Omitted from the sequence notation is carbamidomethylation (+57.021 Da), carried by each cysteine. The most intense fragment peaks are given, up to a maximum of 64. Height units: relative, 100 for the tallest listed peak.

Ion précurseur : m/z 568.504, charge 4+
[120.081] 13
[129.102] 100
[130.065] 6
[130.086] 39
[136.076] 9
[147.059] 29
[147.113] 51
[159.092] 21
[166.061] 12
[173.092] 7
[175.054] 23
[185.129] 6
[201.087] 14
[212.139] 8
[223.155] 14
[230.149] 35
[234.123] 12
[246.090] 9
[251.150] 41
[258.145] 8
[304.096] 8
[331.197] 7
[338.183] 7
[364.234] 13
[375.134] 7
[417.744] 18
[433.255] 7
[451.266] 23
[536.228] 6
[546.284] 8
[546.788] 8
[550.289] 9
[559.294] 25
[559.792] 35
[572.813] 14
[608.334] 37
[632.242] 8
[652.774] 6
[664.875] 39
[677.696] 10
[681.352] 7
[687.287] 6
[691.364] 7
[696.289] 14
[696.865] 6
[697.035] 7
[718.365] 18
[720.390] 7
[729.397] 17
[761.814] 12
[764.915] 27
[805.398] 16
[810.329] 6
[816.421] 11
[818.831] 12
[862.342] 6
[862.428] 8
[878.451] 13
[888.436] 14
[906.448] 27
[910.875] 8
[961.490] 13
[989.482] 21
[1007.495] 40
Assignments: 129.10 is y1-H2O; 130.09 is y1-NH3; 136.08 is imm. Y; 147.11 is y1; 223.16 is a2; 251.15 is b2; 258.15 is y2-H2O; 338.18 is HIS internal; 364.23 is b3; 433.26 is b4-H2O; 451.27 is b4; 652.77 is y10++; 687.29 is y11-H2O++; 696.29 is y11++; 761.81 is y12++; 818.83 is y13++; 862.34 is y14++; 862.43 is b8-H2O; 910.88 is y15++
Matches:
1. LHISPSNMSNQNTQEYLEK and a calcium ion in place of two protons (+37.947 Da), position not fixed by the fragments [0.90]
Species: Trichoplusia ni
Neutral mass: 2269.987 Da

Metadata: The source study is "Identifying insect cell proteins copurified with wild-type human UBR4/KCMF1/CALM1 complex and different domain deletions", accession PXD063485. The sample was taken from Trichoplusia ni. The sample: strain: High Five cells; material: purified recombinant human UBR4/KCMF1/CALM1 complex with copurified insect proteins; extract: HisTrap affinity and size-exclusion purification. The digest was prepared with trypsin. The peptide ions were fragmented by HCD; the mass spectrometer was Orbitrap Exploris 480.